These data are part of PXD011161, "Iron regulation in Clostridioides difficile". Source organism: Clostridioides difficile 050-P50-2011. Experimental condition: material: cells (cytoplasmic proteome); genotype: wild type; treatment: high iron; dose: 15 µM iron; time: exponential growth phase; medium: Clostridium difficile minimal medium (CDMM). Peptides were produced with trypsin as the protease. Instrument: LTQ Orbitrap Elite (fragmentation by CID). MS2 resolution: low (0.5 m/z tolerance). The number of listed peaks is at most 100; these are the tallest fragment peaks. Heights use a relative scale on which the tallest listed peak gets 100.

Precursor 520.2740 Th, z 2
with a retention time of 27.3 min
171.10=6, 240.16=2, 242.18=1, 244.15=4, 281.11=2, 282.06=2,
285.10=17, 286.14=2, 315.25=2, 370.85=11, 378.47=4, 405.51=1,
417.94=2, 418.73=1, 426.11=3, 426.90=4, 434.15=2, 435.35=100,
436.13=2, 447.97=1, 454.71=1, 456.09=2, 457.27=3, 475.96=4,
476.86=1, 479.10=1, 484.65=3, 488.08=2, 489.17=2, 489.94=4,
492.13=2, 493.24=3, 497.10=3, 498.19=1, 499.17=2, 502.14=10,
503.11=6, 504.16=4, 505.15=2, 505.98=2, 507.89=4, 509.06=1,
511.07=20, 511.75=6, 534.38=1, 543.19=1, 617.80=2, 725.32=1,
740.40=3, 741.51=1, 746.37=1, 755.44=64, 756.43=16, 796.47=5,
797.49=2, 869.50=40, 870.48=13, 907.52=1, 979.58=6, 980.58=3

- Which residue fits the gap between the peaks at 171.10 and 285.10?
  Delta = 114.00; match: asparagine (N) (residue mass 114.04).

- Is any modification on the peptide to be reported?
  The answer is no.

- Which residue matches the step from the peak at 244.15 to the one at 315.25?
  A residue mass of 71.04, that of alanine (A), matches the observed gap of 71.10.

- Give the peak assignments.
  244.15: y2
315.25: y3
755.44: y7
869.50: y8
435.35: y8(2+)
171.10: b2
285.10: b3
796.47: b8
511.07: precursor-H2O(2+)
756.43: y7 iso1
797.49: b8 iso1
870.48: y8 iso1

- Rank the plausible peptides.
  AVNPDEVAPK (prob. 99%)

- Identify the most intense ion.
  m/z: 435.35 | Ion: y8(2+) | Description: the last 8 residues (NPDEVAPK), charge 2+

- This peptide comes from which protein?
  Pyruvate:ferredoxin oxidoreductase (pfo, A0AAX3GYE8), residues 781 to 790 (not unique: other genes encoding it, 1).